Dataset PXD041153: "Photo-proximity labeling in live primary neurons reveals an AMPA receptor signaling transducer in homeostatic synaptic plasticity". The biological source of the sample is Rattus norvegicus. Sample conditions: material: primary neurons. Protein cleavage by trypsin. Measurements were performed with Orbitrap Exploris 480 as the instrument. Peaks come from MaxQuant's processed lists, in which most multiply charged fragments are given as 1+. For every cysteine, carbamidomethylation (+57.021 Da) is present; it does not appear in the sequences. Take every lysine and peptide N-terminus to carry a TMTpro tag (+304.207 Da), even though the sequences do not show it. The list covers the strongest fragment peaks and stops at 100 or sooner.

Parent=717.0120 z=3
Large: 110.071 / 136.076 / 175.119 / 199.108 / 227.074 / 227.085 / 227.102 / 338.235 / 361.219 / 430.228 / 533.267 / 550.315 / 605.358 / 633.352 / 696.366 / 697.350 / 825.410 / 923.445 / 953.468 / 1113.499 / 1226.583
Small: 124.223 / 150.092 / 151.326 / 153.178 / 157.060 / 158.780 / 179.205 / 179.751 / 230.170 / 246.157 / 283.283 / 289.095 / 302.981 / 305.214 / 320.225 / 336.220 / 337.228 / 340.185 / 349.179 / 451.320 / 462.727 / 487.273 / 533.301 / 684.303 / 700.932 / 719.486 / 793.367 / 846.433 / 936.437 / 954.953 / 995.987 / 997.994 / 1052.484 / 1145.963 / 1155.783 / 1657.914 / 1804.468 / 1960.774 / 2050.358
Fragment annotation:
m/z 175.119: y1 +R
m/z 533.301: y5
m/z 696.366: y6 +Y
m/z 825.410: y7 +E
m/z 953.468: y8 +Q
m/z 1113.499: y9 +C
m/z 1226.583: y10 +I
m/z 550.315: b3 +TSG
m/z 697.350: b4 +M[Oxidation]
m/z 923.445: b6 +PE
m/z 936.437: y8-17
m/z 633.352: b4-64
m/z 199.108: int. PE-28
m/z 227.102: int. PE
m/z 289.095: int. CQ
m/z 340.185: int. PEI
m/z 136.076: Y immonium
m/z 305.214: intact tag
Possible peptides:
* TSGM[Oxidation]PEICQEYSGTLR 0.99
Modified residues: oxidation on M4; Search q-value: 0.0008; Measured neutral mass: 2148.014 Da